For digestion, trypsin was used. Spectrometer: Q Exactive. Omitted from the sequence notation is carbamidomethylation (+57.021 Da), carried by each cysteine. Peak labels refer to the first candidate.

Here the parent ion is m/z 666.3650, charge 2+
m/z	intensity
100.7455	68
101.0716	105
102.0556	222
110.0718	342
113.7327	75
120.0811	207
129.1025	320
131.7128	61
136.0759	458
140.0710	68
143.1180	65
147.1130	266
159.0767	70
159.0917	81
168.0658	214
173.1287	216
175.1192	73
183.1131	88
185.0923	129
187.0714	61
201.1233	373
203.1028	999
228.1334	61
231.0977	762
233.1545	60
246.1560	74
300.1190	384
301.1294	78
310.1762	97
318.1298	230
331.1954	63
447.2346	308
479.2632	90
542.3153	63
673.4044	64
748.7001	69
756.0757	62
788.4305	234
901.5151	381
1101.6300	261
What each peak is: 102.0556 [imm. E] | 110.0718 [imm. H] | 129.1025 [y1-H2O] | 136.0759 [imm. Y] | 147.1130 [y1] | 173.1287 [SL-CO internal] | 183.1131 [SL-H2O internal] | 201.1233 [SL internal] | 203.1028 [a2] | 231.0977 [b2] | 300.1190 [b3-H2O] | 301.1294 [HY internal] | 310.1762 [y2] | 318.1298 [b3] | 447.2346 [y3] | 479.2632 [DLLH internal] | 542.3153 [y9-H2O++] | 673.4044 [y5] | 788.4305 [y6] | 901.5151 [y7] | 1101.6300 [y9]
Top candidate: TESLLDLLHYK, probability 0.99
Error: +1.6 ppm
Explained intensity: 79%
Backbone bonds with an ion: 8 of 10
Neutral mass: 1330.715 Da